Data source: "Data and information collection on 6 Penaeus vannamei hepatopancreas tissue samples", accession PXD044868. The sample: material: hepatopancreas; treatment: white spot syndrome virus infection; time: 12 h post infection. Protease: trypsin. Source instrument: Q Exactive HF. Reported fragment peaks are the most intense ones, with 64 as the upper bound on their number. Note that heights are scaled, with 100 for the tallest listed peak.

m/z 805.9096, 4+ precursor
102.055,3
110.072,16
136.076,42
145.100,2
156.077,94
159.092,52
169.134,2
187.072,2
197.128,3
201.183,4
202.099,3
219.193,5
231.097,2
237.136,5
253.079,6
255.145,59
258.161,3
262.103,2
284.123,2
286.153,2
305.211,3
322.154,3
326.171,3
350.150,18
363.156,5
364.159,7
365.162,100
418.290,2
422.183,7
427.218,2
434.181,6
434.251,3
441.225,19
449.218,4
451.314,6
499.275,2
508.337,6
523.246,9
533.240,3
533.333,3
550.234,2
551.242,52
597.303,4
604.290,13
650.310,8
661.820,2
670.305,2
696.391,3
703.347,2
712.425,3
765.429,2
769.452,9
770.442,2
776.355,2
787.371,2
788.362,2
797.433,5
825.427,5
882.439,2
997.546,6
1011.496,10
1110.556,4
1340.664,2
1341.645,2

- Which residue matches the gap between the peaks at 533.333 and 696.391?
  The match is tyrosine (Y): gap 163.058, residue mass 163.063.

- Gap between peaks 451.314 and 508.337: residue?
  Observed 57.023, residue mass 57.021, matched to glycine (G).

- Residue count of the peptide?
  Residues: 24.

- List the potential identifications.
  [iTRAQ8plex]-EVYEGEVTELTPVETENPMGGFGK[iTRAQ8plex] - 0.99

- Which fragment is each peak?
  immonium E	102.06
immonium Y	136.08
whole tag	305.21
b1	434.25
y1	451.31
y7++	499.28
y2	508.34
b2	533.33
b3	696.39
y4	712.43
y5	769.45
a4	797.43
b4	825.43
b5	882.44
y7	997.55
b6	1011.50
b7	1110.56
b9	1340.66

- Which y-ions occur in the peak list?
  y1, y2, y4, y5 and y7.

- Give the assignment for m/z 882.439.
  The peak at m/z 882.439 belongs to b5, i.e. the first 5 residues (EVYEG), charge 1+.